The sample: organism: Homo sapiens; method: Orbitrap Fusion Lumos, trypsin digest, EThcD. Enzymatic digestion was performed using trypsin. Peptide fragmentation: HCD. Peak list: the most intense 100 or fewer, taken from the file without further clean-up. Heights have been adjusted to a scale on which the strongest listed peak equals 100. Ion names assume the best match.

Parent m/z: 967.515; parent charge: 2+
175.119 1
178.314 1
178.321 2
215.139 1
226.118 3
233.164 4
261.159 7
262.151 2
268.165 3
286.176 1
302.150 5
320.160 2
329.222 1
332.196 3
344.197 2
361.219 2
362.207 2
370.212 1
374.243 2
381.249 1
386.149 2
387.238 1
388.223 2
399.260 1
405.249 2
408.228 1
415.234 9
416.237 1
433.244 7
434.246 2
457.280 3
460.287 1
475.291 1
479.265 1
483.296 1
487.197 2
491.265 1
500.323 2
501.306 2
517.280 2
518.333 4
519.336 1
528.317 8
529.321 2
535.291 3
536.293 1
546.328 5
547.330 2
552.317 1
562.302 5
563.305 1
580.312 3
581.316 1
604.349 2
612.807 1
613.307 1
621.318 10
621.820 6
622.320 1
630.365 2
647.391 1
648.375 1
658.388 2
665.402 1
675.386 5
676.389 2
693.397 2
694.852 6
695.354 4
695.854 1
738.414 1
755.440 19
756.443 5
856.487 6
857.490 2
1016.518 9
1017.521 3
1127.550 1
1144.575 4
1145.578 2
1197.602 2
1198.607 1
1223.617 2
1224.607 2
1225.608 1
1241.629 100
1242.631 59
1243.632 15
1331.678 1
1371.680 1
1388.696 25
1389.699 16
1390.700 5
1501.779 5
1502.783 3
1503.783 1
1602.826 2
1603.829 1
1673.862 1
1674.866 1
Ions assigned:
175.12 → y1
262.15 → y2
361.22 → y3
460.29 → y4
658.39 → y6
755.44 → y7
856.49 → y8
1016.52 → y9
1144.58 → y10
1241.63 → y11
621.32 → y11++
1388.70 → y12
694.85 → y12++
1501.78 → y13
1602.83 → y14
1673.86 → y15
261.16 → b2
332.20 → b3
433.24 → b4
546.33 → b5
693.40 → b6
344.20 → y3-NH3
738.41 → y7-NH3
1127.55 → y10-NH3
1223.62 → y11-H2O
1224.61 → y11-NH3
612.81 → y11-NH3++
1371.68 → y12-NH3
415.23 → b4-H2O
528.32 → b5-H2O
675.39 → b6-H2O
233.16 → a2
405.25 → a4
518.33 → a5
665.40 → a6
215.14 → internal TL
226.12 → internal PQ
268.17 → internal ATL-H2O
286.18 → internal ATL
302.15 → internal FAT-H2O
320.16 → internal FAT
362.21 → internal TLF
386.15 → internal PQC[Carbamidomethyl]
487.20 → internal PQC[Carbamidomethyl]T
416.24 → b4-H2O isotope
434.25 → b4 isotope
519.34 → a5 isotope
529.32 → b5-H2O isotope
547.33 → b5 isotope
613.31 → y11-NH3++ isotope
621.82 → y11++ isotope
622.32 → y11++ 2nd isotope
676.39 → b6-H2O isotope
695.35 → y12++ isotope
695.85 → y12++ 2nd isotope
756.44 → y7 isotope
857.49 → y8 isotope
1017.52 → y9 isotope
1145.58 → y10 isotope
1225.61 → y11-NH3 isotope
1242.63 → y11 isotope
1243.63 → y11 2nd isotope
1389.70 → y12 isotope
1390.70 → y12 2nd isotope
1502.78 → y13 isotope
1503.78 → y13 2nd isotope
1603.83 → y14 isotope
1674.87 → y15 isotope
ID: LFATLFPQC[Carbamidomethyl]TPPTVVSR (prob. 99%)
Share of listed intensity explained: 89%
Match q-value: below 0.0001
Measured neutral mass: 1933.015 Da